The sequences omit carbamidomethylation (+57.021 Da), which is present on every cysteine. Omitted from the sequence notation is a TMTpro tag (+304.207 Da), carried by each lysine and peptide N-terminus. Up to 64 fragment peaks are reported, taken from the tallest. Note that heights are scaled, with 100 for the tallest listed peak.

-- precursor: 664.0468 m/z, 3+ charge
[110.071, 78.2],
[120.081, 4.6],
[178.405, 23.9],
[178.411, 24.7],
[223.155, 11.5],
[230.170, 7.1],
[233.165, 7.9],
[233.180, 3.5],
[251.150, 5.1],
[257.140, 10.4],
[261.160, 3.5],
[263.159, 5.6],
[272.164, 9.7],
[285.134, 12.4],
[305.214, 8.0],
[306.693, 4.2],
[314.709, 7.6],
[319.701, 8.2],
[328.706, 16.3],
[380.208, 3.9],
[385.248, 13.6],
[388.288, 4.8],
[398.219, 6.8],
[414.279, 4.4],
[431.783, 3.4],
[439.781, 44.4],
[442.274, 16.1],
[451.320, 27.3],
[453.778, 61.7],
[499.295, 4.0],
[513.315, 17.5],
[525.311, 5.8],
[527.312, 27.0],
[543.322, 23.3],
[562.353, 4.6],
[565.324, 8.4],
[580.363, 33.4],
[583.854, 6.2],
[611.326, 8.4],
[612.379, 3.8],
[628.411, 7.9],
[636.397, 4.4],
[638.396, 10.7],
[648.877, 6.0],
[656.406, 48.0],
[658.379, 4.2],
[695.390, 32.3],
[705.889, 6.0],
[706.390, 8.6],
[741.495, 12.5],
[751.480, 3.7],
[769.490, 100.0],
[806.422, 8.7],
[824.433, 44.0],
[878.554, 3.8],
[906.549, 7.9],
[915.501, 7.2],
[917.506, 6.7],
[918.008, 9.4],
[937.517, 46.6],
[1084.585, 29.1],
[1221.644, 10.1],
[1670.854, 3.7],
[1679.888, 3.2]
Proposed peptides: {"HTLLHFLEDEK": "99%"}
PTMs: only the fixed ones; Elemental formula: C79[13C]14H146N18[15N]4O25; Mass error: +0.3 ppm; Bond coverage: 10 of 10; Observed mass: 1989.119 Da
Interpreted peaks:
110.071: H immonium
120.081: F immonium
223.155: internal LH-CO
233.165: internal FL-CO
251.150: internal LH
257.140: internal HF-CO
261.160: internal FL
263.159: b2-H2O 2+
272.164: b2 2+
285.134: internal HF
305.214: whole tag
319.701: b3-H2O 2+
328.706: b3 2+
385.248: b4 2+
398.219: internal LHF
414.279: a1
442.274: b1
451.320: y1
453.778: b5 2+
525.311: b2-H2O
527.312: b6 2+
543.322: b2
562.353: y2-H2O
580.363: y2
583.854: b7 2+
611.326: y7 2+
628.411: a3
638.396: b3-H2O
656.406: b3
695.390: y3
705.889: b9 2+
706.390: b9 2+ M+1
741.495: a4
751.480: b4-H2O
769.490: b4
806.422: y4-H2O
824.433: y4
878.554: a5
906.549: b5
937.517: y5
1084.585: y6
1221.644: y7

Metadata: The sample was obtained from Homo sapiens. Conditions of this sample: strain: HCT116; material: cell lysate; extract: soluble fraction after 48-58 °C heat gradient; multiplexed treatments: water control, O-acetyl-ADP-ribose, ADP-ribose, nicotinamide, NAD, AMP (1 mM each). Peptides were generated by digestion with trypsin. Instrument and fragmentation method: Orbitrap Fusion Lumos, HCD.